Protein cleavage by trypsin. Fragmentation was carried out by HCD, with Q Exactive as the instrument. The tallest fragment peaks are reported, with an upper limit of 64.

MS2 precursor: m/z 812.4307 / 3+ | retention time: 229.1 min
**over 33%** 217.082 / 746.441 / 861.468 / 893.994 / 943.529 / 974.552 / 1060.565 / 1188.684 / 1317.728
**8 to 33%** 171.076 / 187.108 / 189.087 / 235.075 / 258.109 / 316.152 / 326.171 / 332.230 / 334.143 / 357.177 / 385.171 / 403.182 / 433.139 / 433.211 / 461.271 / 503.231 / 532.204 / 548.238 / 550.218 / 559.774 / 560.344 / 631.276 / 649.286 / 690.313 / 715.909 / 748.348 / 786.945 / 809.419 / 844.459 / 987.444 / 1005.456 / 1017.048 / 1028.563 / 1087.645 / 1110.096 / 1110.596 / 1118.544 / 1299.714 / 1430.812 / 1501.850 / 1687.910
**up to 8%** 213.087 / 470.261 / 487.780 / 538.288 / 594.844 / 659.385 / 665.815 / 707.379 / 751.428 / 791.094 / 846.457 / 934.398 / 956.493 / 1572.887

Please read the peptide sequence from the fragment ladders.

A neutral mass of 2434.270 Da follows from the precursor at m/z 812.4307 with charge 3+.

y ladder, read from the C-terminal end, beginning with water plus a proton (19.018):
y 332.230: +313.212 = a gap (residues unknown)
y 461.271: +129.041 = E
y 560.344: +99.073 = V
y 746.441: +186.097 = possibly W, or S + V (order not shown)
y 861.468: +115.027 = D
y 974.552: +113.084 = L/I
y 1087.645: +113.093 = L/I
y 1188.684: +101.039 = T
y 1317.728: +129.044 = E
y 1430.812: +113.084 = L/I
y 1501.850: +71.038 = A
y 1572.887: +71.037 = A
y 1687.910: +115.023 = D
Intact peptide (MH+) less the final y ion: 747.37 = a gap (residues unknown)

b ladder from the N-terminus, baseline proton = 1.007:
b2 217.082: +216.075 = possibly D + T, or E + S (order not shown)
b3 316.152: +99.070 = V
b4 403.182: +87.030 = S
b5 550.218: +147.036 = M(+15.99)
b6 649.286: +99.068 = V
b7 748.348: +99.062 = V
b 1005.456: +257.108 = possibly A + W, or E + Q (order not shown)
b 1118.544: +113.088 = L/I

Result: {216.075}VSM(+15.99)VVDAALETLLD{186.097}VE{313.212}, incomplete where a mass is shown. Leu and Ile weigh the same, so both are written L.

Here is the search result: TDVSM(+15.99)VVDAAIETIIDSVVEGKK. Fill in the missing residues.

216.075: TD, 216.075 by calculation
186.097: SV, 186.100 by calculation
313.212: GKK, 313.211 by calculation
The whole peptide comes to 2434.251 Da, against 2434.270 measured.

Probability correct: 90%
Fragment matches: 187.11 = int(VS), 189.09 = a2, 217.08 = b2, 235.08 = int(SM(+15.99)), 258.11 = int(DAA), 316.15 = b3, 332.23 = y3, 334.14 = int(VSM(+15.99)), 357.18 = int(VDAA), 385.17 = b4-18, 403.18 = b4, 433.21 = int(VSM(+15.99)V), 461.27 = y4, 487.78 = y9^2, 532.20 = b5-18, 550.22 = b5, 560.34 = y5, 594.84 = y11^2, 631.28 = b6-18, 649.29 = b6, 707.38 = y20^3, 715.91 = y13^2, 746.44 = y7, 748.35 = b7, 751.43 = y14^2, 786.95 = y15^2, 791.09 = parent-64^3, 844.46 = y16^2, 861.47 = y8, 893.99 = y17^2, 943.53 = y18^2, 974.55 = y9, 987.44 = b10-18, 1005.46 = b10, 1017.05 = y19^2, 1028.56 = y20-64^2, 1060.57 = y20^2, 1087.65 = y10, 1110.10 = y21^2, 1110.60 = y21^2 M+1, 1118.54 = b11, 1188.68 = y11, 1299.71 = y12-18, 1317.73 = y12, 1430.81 = y13, 1501.85 = y14, 1572.89 = y15, 1687.91 = y16